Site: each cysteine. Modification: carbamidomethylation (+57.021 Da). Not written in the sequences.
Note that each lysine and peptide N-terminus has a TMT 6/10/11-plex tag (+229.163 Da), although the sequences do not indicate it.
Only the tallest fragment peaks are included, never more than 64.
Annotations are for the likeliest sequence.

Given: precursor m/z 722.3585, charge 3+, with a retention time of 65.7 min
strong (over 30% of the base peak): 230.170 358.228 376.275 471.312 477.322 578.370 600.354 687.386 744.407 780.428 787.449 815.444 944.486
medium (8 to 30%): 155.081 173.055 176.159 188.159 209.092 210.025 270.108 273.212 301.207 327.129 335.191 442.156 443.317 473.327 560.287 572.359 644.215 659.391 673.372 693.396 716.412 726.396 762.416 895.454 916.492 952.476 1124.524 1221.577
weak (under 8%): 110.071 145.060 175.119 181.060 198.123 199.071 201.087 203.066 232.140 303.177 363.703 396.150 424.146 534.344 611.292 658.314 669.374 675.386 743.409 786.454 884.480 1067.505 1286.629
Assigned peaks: 145.060: SG internal, 155.081: PG internal, 173.055: GD internal, 201.087: AE internal, 203.066: DS internal, 230.170: tag ion, 270.108: PGD internal, 273.212: a1, 301.207: b1, 327.129: PGDG internal, 358.228: b2, 376.275: y1, 442.156: PGDGD internal, 443.317: a3, 471.312: b3, 477.322: y2, 572.359: a4, 578.370: y3, 600.354: b4, 611.292: y10++, 659.391: a5, 669.374: b5-H2O, 675.386: y4-H2O, 687.386: b5, 693.396: y4, 716.412: a6, 726.396: b6-H2O, 744.407: b6, 762.416: y5-H2O, 780.428: y5, 787.449: a7, 815.444: b7, 895.454: y6, 916.492: a8, 944.486: b8, 952.476: y7, 1067.505: y8, 1124.524: y9, 1221.577: y10
Top hit: AGLESGAEPGDGDSDTTK, 99%
PTMs: only the fixed ones
Elemental formula: C83[13C]8H147N21[15N]2O37
Calculated monoisotopic mass: 2164.0537 Da
Mass error: -0.0 ppm
Backbone bonds with an ion: 17 of 17
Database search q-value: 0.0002
Protein: H/ACA ribonucleoprotein complex subunit DKC1 (DKC1, O60832)
Protein's organism: Homo sapiens
Residues the ladder does not order: none

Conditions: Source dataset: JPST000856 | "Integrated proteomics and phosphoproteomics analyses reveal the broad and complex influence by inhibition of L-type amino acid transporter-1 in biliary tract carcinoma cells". This one is from Homo sapiens. Recorded for this sample: strain: KKU-213; material: biliary tract cancer cells; extract: whole proteome. The digest was prepared with trypsin. MS used: Q Exactive.